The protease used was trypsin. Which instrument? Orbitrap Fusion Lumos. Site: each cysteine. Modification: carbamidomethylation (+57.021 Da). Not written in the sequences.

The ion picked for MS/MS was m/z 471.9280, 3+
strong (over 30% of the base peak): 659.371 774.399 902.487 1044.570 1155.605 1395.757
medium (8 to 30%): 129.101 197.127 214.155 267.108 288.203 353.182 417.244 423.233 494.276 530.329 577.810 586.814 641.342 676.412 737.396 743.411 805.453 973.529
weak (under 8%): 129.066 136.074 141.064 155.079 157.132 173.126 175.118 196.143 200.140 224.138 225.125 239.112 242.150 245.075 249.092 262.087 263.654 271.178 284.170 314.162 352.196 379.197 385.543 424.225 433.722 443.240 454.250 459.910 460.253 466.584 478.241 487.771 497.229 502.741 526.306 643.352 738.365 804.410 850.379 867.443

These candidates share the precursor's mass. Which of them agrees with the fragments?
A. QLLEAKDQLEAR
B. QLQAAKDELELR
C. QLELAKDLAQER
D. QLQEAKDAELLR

QLQAAKDELELR, listed as B. How many b and y ions match? 4 for A, 12 for B, 4 for C and 7 for D.

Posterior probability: 0.99
Fragment annotation:
m/z 175.118: y(1)
m/z 200.140: int(AK)
m/z 214.155: a(2)
m/z 224.138: b(2)-18
m/z 225.125: b(2)-17
m/z 242.150: b(2)
m/z 245.075: int(DE)
m/z 271.178: y(2)-17
m/z 288.203: y(2)
m/z 352.196: b(3)-18
m/z 353.182: b(3)-17
m/z 379.197: y(6)-17^2
m/z 417.244: y(3)
m/z 423.233: b(4)-18
m/z 424.225: b(4)-17
m/z 433.722: b(8)-18^2
m/z 443.240: y(7)-17^2
m/z 494.276: b(5)-18
m/z 530.329: y(4)
m/z 577.810: y(10)-18^2
m/z 586.814: y(10)^2
m/z 643.352: y(11)^2
m/z 659.371: y(5)
m/z 737.396: b(7)-18
m/z 738.365: b(7)-17
m/z 774.399: y(6)
m/z 902.487: y(7)
m/z 973.529: y(8)
m/z 1044.570: y(9)
m/z 1155.605: y(10)-17